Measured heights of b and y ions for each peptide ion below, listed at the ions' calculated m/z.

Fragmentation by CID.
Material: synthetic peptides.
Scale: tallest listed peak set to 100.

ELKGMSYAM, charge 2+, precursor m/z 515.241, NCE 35
150.058 [55] "y1"
214.629 [12] "b4 2+"
221.095 [85] "y2"
243.134 [18] "b2"
371.229 [9] "b3"
384.159 [45] "y3"
394.177 [6] "y7 2+"
405.197 [3] "b7 2+"
428.250 [6] "b4"
440.715 [58] "b8 2+"
450.720 [18] "y8 2+"
471.191 [79] "y4"
559.291 [15] "b5"
602.231 [6] "y5"
646.323 [9] "b6"
659.253 [15] "y6"
787.348 [30] "y7"
809.386 [36] "b7"
880.423 [100] "b8"

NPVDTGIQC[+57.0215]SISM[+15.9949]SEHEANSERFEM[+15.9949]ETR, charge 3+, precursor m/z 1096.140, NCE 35
426.198 [6] "b4"
492.732 [2] "y7 2+"
527.246 [5] "b5"
552.245 [4] "y4"
584.267 [5] "b6"
600.769 [1] "y9 2+"
657.791 [4] "y10 2+"
681.287 [4] "y5"
693.309 [4] "y11 2+"
697.352 [7] "b7"
757.831 [6] "y12 2+"
825.410 [5] "b8"
826.360 [15] "y13 2+"
828.356 [2] "y6"
886.883 [2] "b16 2+"
890.881 [4] "y14 2+"
934.397 [12] "y15 2+"
951.404 [2] "b17 2+"
984.457 [4] "y7"
985.441 [5] "b9"
986.922 [6] "b18 2+"
1007.915 [7] "y16 2+"
1043.944 [9] "b19 2+"
1051.431 [37] "y17 2+"
1072.473 [5] "b10"
1087.460 [12] "b20 2+"
1151.489 [21] "y19 2+"
1151.981 [17] "b21 2+"
1185.557 [2] "b11"
1230.032 [2] "b22 2+"
1231.505 [25] "y20 2+"
1295.534 [27] "y21 2+"
1352.076 [16] "y22 2+"
1368.087 [2] "b24 2+"
1380.587 [9] "y23 2+"
1385.611 [5] "y11"
1431.110 [69] "y24 2+"
1488.624 [100] "y25 2+"
1506.656 [14] "b14"
1538.158 [16] "y26 2+"
1556.650 [1] "b27 2+"

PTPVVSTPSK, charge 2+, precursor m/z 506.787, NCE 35
199.108 [28] "b2"
331.198 [2] "y3"
395.229 [2] "b4"
407.737 [74] "y8 2+"
432.245 [5] "y4"
458.261 [4] "y9 2+"
494.297 [3] "b5"
519.277 [5] "y5"
581.329 [3] "b6"
618.346 [7] "y6"
717.414 [2] "y7"
814.467 [100] "y8"
915.515 [1] "y9"